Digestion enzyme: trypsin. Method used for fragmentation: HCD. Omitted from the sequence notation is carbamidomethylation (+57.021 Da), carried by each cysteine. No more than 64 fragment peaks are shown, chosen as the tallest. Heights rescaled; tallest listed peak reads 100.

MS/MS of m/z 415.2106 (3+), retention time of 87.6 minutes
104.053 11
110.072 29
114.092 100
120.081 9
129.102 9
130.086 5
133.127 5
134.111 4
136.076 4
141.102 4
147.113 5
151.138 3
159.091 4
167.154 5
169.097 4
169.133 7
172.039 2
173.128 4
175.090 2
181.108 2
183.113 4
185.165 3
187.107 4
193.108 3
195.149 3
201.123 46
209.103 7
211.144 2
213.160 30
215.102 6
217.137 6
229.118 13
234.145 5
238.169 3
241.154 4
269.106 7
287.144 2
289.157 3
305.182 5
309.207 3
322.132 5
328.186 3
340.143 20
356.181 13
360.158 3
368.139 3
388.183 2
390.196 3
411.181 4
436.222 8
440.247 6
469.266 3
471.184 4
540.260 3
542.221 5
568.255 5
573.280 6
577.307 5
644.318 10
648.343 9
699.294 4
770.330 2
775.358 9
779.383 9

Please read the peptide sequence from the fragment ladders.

The precursor at m/z 415.2106, charge 3+, has a neutral mass of 1242.610 Da.

y ions in order from the C-terminus, measured from water plus a proton (19.018):
y1 147.113: +128.095 = K
y2 234.145: +87.032 = S
y3 305.182: +71.037 = A
y4 436.222: +131.040 = M
y5 573.280: +137.058 = H
y6 644.318: +71.038 = A
y7 775.358: +131.040 = M
MH+ minus the last y ion: 468.26 = an unread stretch

We read the b series from the N-terminus, starting from a proton (1.007):
b(n) 241.154: +240.147 = an unread stretch
b(n) 356.181: +115.027 = D
b(n) 469.266: +113.085 = L/I

Partial sequence: [240.147 Da]DLMAHMASK. L is written for L/I.

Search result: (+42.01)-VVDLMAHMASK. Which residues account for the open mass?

240.147 Da is (+42.01)-VV, whose residues add up to 240.147.
Peptide mass: 1242.610 Da (calculated).

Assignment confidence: 0.99
Fragment annotation: y1 147.11; y2 234.15; y3 305.18; y4 436.22; y5 573.28; y5++ 287.14; y6 644.32; y7 775.36; y7++ 388.18; b2 241.15; b3 356.18; b4 469.27; y1-H2O 129.10; y1-NH3 130.09; a1 114.09; a2 213.16; a3 328.19; internal AH-CO 181.11; internal VD-CO 187.11; internal DL-CO 201.12; internal AH 209.10; internal VD 215.10; internal DL 229.12; internal HM 269.11; internal MAH 340.14; internal DLM 360.16; internal AHMA 411.18; internal MAHM 471.18; imm. M 104.05; imm. H 110.07